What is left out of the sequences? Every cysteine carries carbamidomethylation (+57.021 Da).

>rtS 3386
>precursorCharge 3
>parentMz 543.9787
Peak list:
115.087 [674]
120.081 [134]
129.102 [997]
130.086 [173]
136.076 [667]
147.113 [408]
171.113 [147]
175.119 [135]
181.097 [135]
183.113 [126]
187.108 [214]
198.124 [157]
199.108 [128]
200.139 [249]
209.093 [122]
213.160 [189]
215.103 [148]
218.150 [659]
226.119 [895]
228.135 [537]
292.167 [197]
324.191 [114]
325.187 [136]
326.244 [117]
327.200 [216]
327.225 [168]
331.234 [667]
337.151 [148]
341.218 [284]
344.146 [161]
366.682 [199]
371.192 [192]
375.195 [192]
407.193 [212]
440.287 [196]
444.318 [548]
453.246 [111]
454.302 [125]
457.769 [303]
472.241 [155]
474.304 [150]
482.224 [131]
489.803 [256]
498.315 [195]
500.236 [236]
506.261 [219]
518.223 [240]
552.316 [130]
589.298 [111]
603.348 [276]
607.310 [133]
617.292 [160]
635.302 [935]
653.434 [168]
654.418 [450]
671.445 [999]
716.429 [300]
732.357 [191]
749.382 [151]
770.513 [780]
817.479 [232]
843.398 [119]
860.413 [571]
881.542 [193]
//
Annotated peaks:
y6	671.445
y1-H2O	129.102
b5	635.302
int(PQ)	226.119
y7	770.513
imm. Y	136.076
y3	331.234
y2	218.150
b7	860.413
y4	444.318
int(QV)	228.135
y6-NH3	654.418
y1	147.113
int(QVI)	341.218
y9-NH3++	489.803
y2-H2O	200.139
b4	506.261
int(VQV)	327.200
int(DV-CO)	187.108
b3	407.193
b6++	366.682
b2	292.167
int(VQVI)	440.287
y9++	498.315
y8-NH3	881.542
b6	732.357
int(VI)	213.160
y1-NH3	130.086
int(DVE)	344.146
b5-H2O	617.292
int(PQ-CO)	198.124
int(KDVE)	472.241
int(DV)	215.103
int(PQV)	325.187
a5	607.310
int(PQVQV)	552.316
int(QVIL)	454.302
int(VIL)	326.244
int(PQVQ)	453.246
First choice: YKDVEPQVQVILAK (0.99)
Modifications: none | Calculated monoisotopic mass: 1628.9138 Da | Mass error: +0.3 ppm | Share of listed intensity explained: 74% | Bonds covered: 11 of 13 | Observed mass: 1628.914 Da

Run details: Digestion of the proteins employed trypsin. Data were collected with HCD fragmentation on Orbitrap Exploris 480.